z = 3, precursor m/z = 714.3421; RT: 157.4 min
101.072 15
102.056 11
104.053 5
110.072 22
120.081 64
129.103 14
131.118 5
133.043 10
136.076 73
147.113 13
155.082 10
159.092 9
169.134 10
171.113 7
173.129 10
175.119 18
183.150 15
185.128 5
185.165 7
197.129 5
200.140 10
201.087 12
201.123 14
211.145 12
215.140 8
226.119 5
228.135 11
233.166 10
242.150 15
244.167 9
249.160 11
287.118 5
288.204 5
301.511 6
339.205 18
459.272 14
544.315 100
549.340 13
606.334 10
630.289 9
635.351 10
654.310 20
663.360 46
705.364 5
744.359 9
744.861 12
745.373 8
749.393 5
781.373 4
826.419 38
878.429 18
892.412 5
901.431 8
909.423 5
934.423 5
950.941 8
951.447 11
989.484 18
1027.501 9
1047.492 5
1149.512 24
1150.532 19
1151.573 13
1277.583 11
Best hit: EAAEGPVPLQC(+57.02)YYGFGNLR
Reliability: confident, 99%
Runners-up: n/a
PTMs: carbamidomethylation on C11 | Chemical formula: C96H141N25O29S | Calculated mass: 2140.0048 Da
Ions assigned:
* 136.08 = imm. Y
* 120.08 = imm. F
* 663.36 = y6
* 826.42 = y7
* 1149.51 = y9
* 654.31 = b7
* 989.48 = y8
* 339.21 = int PLQ
* 175.12 = y1
* 101.07 = imm. Q
* 459.27 = y4
* 744.86 = y12++ isotope
* 201.09 = b2
* 102.06 = a1
* 1277.58 = y10
* 133.04 = imm. C(cam)
* 606.33 = y5
* 744.36 = y12++
* 288.20 = y2

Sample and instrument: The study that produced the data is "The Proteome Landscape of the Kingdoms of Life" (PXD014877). Sample conditions: organism: Gallus gallus; fraction: high-pH fraction 7. The proteins were cleaved with trypsin. For these measurements the instrument was Q Exactive and fragmentation was done by HCD.